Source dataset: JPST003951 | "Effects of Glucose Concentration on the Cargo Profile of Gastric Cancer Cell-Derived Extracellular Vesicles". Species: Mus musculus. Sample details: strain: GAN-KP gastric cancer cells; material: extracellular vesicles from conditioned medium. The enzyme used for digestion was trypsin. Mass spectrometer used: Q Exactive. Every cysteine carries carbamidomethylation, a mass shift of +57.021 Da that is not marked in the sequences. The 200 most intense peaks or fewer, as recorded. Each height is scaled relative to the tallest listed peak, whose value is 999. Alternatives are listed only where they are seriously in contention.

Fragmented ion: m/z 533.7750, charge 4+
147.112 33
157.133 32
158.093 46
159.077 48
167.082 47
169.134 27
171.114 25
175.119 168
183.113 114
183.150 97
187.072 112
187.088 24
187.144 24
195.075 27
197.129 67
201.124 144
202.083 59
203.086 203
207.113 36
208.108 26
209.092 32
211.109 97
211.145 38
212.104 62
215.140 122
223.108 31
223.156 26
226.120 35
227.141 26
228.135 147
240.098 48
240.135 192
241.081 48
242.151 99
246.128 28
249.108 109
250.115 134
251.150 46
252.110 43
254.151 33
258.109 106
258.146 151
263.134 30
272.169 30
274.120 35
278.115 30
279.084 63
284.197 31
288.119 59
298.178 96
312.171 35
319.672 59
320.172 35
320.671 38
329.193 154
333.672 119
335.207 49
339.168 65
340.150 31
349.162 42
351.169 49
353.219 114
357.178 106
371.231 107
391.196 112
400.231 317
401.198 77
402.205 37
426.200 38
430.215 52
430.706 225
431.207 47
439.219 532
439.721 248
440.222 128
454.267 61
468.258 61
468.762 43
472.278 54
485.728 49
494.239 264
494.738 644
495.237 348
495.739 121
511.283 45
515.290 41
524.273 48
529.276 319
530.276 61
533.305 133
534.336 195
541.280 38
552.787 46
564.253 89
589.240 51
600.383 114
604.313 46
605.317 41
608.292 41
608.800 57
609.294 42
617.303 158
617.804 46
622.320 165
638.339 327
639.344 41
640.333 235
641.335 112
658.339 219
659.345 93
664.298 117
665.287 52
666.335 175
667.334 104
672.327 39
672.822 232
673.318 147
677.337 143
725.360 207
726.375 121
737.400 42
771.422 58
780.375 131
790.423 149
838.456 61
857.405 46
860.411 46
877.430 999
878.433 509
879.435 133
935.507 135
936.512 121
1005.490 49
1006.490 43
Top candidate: EKLTGELQEVQPNHEAGPR [99%]
Chemical formula: C90H146N28O32 | Precursor mass error: +2.4 ppm | Bond coverage: 16 of 18 | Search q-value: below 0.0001 | Protein's organism: Mus musculus | Neutral mass: 2131.071 Da | Residues whose order the peaks leave open: E1-K2, G5-E6
Peak identities: 158.093 (y1-NH3); 159.077 (internal TG); 175.119 (y1); 187.072 (internal GE); 187.144 (internal LT-CO); 197.129 (internal LT-H2O); 212.104 (internal PN); 215.140 (internal LT); 226.120 (internal QP); 228.135 (internal VQ); 240.098 (internal QE-H2O); 240.135 (b2-H2O); 242.151 (internal LQ); 252.110 (internal NH); 258.109 (internal QE); 258.146 (b2); 272.169 (y2); 288.119 (internal TGE); 312.171 (y3-NH3); 320.671 (b6-H2O^2); 329.193 (y3); 333.672 (y6^2); 339.168 (internal QEV-H2O); 349.162 (internal PNH); 353.219 (b3-H2O); 357.178 (internal QEV); 371.231 (b3); 400.231 (y4); 430.215 (y8-H2O^2); 430.706 (y8-NH3^2); 431.207 (y8-NH3^2 M+1); 439.219 (y8^2); 439.721 (y8^2 M+1); 440.222 (y8^2 M+2); 454.267 (b4-H2O); 472.278 (b4); 494.239 (y9-H2O^2); 494.738 (y9-NH3^2); 495.237 (y9-NH3^2 M+1); 495.739 (y9-NH3^2 M+2); 511.283 (b5-H2O); 529.276 (y5); 530.276 (y5 M+1); 552.787 (y10^2); 608.292 (y11-H2O^2); 608.800 (y11-H2O^2 M+1); 617.303 (y11^2); 617.804 (y11^2 M+1); 640.333 (b6-H2O); 641.335 (b6-H2O M+1); 658.339 (b6); 659.345 (b6 M+1); 666.335 (y6); 667.334 (y6 M+1); 672.327 (y12-H2O^2); 672.822 (y12-NH3^2); 673.318 (y12-NH3^2 M+1); 725.360 (b13-NH3^2); 771.422 (b7); 780.375 (y7); 860.411 (y8-NH3); 877.430 (y8); 878.433 (y8 M+1); 879.435 (y8 M+2); 1005.490 (y9); 1006.490 (y9 M+1)